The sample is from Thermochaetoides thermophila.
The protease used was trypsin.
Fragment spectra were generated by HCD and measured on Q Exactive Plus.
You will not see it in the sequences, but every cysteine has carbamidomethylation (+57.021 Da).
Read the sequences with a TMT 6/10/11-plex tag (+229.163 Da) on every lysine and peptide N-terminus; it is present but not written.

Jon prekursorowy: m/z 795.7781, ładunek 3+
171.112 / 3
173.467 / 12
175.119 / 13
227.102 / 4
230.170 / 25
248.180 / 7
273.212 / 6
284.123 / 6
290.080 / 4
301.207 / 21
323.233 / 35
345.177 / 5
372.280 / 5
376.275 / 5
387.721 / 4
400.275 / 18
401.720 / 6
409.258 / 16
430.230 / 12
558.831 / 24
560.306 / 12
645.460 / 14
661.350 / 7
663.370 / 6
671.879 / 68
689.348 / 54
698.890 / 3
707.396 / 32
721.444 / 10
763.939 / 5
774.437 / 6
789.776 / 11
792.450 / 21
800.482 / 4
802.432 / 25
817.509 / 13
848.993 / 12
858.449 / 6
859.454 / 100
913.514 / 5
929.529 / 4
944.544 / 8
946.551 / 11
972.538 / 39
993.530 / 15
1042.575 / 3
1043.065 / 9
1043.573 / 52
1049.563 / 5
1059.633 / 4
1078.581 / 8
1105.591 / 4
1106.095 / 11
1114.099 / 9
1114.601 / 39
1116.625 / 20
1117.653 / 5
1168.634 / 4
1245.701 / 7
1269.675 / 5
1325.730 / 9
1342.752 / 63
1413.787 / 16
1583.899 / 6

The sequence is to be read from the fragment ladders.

Precursor: m/z 795.7781; charge: 3+; neutral mass: 2384.312 Da.

y-ion series, C-terminus onward, starting at 19.018 (water plus a proton):
y1 175.119: +156.101 = R
y3 645.460: +470.341 = a gap consistent with K(+229.16) + L/I
y5 817.509: +172.049 = a gap consistent with D + G
y6 946.551: +129.042 = E
y7 1059.633: +113.082 = L/I
y? 1245.701: +186.068 = a gap consistent with W, or A + D, or E + G
y? 1342.752: +97.051 = P
y? 1413.787: +71.035 = A
y? 1583.899: +170.112 = a gap consistent with A + V, or G + L/I
Whole peptide (MH+) minus the last y ion: 801.42 = residues not identified by this step

b series read N-terminus first; origin at a proton (1.007):
b1 301.207: +300.200 = A with the terminal +229.16
b2 400.275: +99.068 = V
b3 560.306: +160.031 = C(+57.02)
b4 689.348: +129.042 = E
b5 802.432: +113.084 = L/I
b6 859.454: +57.022 = G
b7 972.538: +113.084 = L/I
b8 1043.573: +71.035 = A
b10 1269.675: +226.102 = a gap consistent with E + P

Between the cleavages of b 1269.675 and y 1245.701, by the precursor mass: 129.05 = E
Between the cleavages of b 1269.675 and y 1059.633, by the precursor mass: 57.02 = G

From these steps alone: AVCELGLAPEGLE<172.049><470.341>R. Mass does not tell L from I, so L stands for either.

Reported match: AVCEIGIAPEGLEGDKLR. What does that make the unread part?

172.049: GD, 172.048 by calculation
470.341: K(+229.16)L, 470.342 by calculation
The whole peptide comes to 2384.314 Da, against 2384.312 measured.

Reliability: 99%
Peaks accounted for: 171.112 -> internal-IG, 175.119 -> y1, 227.102 -> internal-PE, 230.170 -> tag ion, 273.212 -> a1, 284.123 -> internal-PEG, 290.080 -> internal-CE, 301.207 -> b1, 323.233 -> y3²⁺, 372.280 -> a2, 400.275 -> b2, 409.258 -> y5²⁺, 558.831 -> y8²⁺, 560.306 -> b3, 645.460 -> y3, 661.350 -> a4, 663.370 -> y10-NH3²⁺, 671.879 -> y10²⁺, 689.348 -> b4, 698.890 -> y11-NH3²⁺, 707.396 -> y11²⁺, 763.939 -> y12²⁺, 774.437 -> a5, 789.776 -> precursor-H2O³⁺, 792.450 -> y13²⁺, 800.482 -> y5-NH3, 802.432 -> b5, 817.509 -> y5, 848.993 -> y14²⁺, 859.454 -> b6, 913.514 -> y15²⁺, 929.529 -> y6-NH3, 944.544 -> a7, 946.551 -> y6, 972.538 -> b7, 993.530 -> y16²⁺, 1043.065 -> y17²⁺, 1043.573 -> b8, 1049.563 -> b16²⁺, 1059.633 -> y7, 1245.701 -> y9, 1269.675 -> b10, 1325.730 -> y10-NH3, 1342.752 -> y10, 1413.787 -> y11, 1583.899 -> y13